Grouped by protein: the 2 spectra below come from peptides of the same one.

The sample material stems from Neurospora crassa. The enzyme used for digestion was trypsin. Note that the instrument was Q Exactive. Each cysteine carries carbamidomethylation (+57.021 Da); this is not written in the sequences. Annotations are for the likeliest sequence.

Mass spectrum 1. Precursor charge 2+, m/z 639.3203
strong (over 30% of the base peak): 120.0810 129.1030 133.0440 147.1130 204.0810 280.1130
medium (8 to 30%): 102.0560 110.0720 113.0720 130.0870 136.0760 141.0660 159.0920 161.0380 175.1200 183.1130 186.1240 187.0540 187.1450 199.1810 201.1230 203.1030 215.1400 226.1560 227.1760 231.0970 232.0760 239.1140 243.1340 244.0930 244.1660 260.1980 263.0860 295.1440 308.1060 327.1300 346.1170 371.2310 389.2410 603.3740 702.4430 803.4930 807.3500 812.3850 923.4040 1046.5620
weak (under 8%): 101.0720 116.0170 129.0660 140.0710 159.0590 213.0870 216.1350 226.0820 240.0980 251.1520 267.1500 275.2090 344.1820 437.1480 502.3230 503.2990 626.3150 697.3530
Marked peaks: 147.1130 = y1, 260.1980 = y2, 389.2410 = y3, 502.3230 = y4, 603.3740 = y5, 702.4430 = y6, 803.4930 = y7, 232.0760 = b2, 346.1170 = b3, 129.1030 = y1-H2O, 130.0870 = y1-NH3, 371.2310 = y3-H2O, 133.0440 = a1, 204.0810 = a2, 344.1820 = int(TIE), 102.0560 = E immonium
Possible peptides:
- CANETVTIELK (confident, 99%)

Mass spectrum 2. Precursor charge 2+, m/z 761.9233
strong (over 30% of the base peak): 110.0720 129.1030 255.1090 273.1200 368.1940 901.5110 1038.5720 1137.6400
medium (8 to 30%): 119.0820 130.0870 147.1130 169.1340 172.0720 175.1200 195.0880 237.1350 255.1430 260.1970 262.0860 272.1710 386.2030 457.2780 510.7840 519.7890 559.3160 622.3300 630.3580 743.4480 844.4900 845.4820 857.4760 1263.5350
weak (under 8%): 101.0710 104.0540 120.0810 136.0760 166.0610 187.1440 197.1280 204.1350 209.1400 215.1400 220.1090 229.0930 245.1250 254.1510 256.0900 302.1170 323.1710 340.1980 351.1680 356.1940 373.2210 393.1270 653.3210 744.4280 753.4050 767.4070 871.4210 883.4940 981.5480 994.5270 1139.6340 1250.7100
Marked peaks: 175.1200 = y1, 272.1710 = y2, 373.2210 = y3, 559.3160 = y5, 630.3580 = y6, 743.4480 = y7, 844.4900 = y8, 901.5110 = y9, 1038.5720 = y10, 519.7890 = y10++, 1137.6400 = y11, 1250.7100 = y12, 172.0720 = b2, 273.1200 = b3, 386.2030 = b4, 622.3300 = b6, 255.1430 = y2-NH3, 356.1940 = y3-NH3, 883.4940 = y9-H2O, 510.7840 = y10-H2O++, 255.1090 = b3-H2O, 256.0900 = b3-NH3, 368.1940 = b4-H2O, 245.1250 = a3, 753.4050 = parent-NH3++, 187.1440 = int(TI-CO), 195.0880 = int(HG), 197.1280 = int(TI-H2O), 209.1400 = int(VH-CO), 215.1400 = int(TI), 237.1350 = int(VH), 110.0720 = H immonium
Possible peptides:
- NGTIVHGTIASVTPR (confident, 99%)

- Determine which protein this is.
  Small nuclear ribonucleoprotein Sm D1 (NCU00505, V5IRG1).

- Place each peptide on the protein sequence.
  CANETVTIELK (10-20), NGTIVHGTIASVTPR (21-35).

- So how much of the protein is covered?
  Coverage = 26/123 residues = 21%.